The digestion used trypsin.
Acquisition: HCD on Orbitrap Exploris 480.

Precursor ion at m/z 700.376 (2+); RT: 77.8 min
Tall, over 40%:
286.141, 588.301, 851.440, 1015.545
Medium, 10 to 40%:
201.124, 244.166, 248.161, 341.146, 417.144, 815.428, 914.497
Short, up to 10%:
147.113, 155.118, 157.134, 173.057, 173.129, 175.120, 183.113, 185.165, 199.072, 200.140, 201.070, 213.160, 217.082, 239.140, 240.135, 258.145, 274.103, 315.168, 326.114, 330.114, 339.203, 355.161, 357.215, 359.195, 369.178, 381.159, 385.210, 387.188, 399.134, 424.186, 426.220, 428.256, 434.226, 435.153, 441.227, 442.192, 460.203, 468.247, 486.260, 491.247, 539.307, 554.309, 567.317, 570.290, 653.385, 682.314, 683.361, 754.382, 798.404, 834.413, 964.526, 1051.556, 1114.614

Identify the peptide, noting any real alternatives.
GDLVTVNLPGGETK
Conf.: 99%
Runners-up: nothing close

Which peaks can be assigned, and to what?
y1 = 147.11, b2 = 173.06, internal VT-CO = 173.13, internal VT-H2O = 183.11, internal LV-CO = 185.17, internal VT = 201.12, internal LV = 213.16, y2 = 248.16, a3 = 258.15, b3 = 286.14, internal TVN = 315.17, internal PGGE = 341.15, a4 = 357.22, y3-H2O = 359.20, b4 = 385.21, y4 = 434.23, internal PGGET = 442.19, b5-H2O = 468.25, b5 = 486.26, y5 = 491.25, b6-H2O = 567.32, y6-H2O = 570.29, y6 = 588.30, y8-NH3 = 798.40, y8 = 815.43, y9 = 914.50, y10 = 1015.55, y11 = 1114.61

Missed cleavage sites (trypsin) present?
There are none.